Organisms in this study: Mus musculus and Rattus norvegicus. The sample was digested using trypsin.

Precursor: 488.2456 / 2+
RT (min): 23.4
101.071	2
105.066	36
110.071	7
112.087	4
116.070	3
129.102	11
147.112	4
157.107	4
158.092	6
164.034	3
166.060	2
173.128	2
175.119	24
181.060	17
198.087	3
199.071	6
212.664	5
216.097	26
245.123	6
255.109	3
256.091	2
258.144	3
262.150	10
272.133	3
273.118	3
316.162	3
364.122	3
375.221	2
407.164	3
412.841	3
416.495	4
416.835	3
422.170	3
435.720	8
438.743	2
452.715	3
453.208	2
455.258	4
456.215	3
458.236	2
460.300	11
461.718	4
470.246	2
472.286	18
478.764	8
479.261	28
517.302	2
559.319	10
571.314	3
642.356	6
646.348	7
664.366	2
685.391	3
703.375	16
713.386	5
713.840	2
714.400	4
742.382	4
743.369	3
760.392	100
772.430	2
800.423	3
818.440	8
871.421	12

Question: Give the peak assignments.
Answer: {"101.071": "imm. Q", "112.087": "imm. R-NH3", "157.107": "y1-H2O+", "158.092": "y1-NH3+", "175.119": "y1+", "198.087": "b2-H2O+", "199.071": "b2-NH3+", "216.097": "b2+", "245.123": "a3+", "255.109": "b3-H2O+", "256.091": "b3-NH3+", "262.150": "y2+", "273.118": "b3+", "435.720": "y9-H2O++", "455.258": "y4-NH3+", "472.286": "y4+", "559.319": "y5+", "646.348": "y6+", "703.375": "y7+", "742.382": "y8-H2O+", "743.369": "y8-NH3+", "760.392": "y8+", "871.421": "y9-NH3+"}

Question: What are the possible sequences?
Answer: SQGGSSPLSR
ID confidence: 0.99

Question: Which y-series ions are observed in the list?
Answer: y1, y2, y4, y5, y6, y7 and y8.

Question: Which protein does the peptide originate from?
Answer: Signal-induced proliferation-associated 1-like protein 1 (Sipa1l1, Q8C0T5, Mus musculus), residues 1379 to 1388.

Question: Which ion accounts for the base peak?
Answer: The ion at m/z 760.392 is y8+, corresponding to the last 8 residues (GGSSPLSR), charge 1+.